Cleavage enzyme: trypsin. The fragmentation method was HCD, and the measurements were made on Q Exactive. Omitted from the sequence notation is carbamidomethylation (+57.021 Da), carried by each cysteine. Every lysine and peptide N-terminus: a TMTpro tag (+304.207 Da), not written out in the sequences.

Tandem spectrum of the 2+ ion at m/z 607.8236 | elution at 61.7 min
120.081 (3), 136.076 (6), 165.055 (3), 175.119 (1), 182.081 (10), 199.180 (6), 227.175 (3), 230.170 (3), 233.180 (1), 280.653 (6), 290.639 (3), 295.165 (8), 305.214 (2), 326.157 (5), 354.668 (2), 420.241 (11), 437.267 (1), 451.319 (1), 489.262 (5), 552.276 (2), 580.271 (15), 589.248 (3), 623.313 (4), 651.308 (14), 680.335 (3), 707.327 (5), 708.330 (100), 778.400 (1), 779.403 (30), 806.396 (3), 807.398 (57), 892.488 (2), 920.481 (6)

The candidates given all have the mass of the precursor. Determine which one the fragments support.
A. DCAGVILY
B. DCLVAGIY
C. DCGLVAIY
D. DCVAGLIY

A
Matched b and y ions: 8 for A, 5 for B, 5 for C and 6 for D.

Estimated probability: 99%
Assignments:
m/z 708.33: b4
m/z 807.40: b5
m/z 779.40: a5
m/z 580.27: b2
m/z 651.31: b3
m/z 420.24: b1
m/z 182.08: y1
m/z 295.17: y2
m/z 136.08: immonium Y
m/z 199.18: int. IL-CO
m/z 920.48: b6
m/z 623.31: a3
m/z 680.34: a4
m/z 227.18: int. IL
m/z 552.28: a2
m/z 305.21: intact tag
m/z 892.49: a6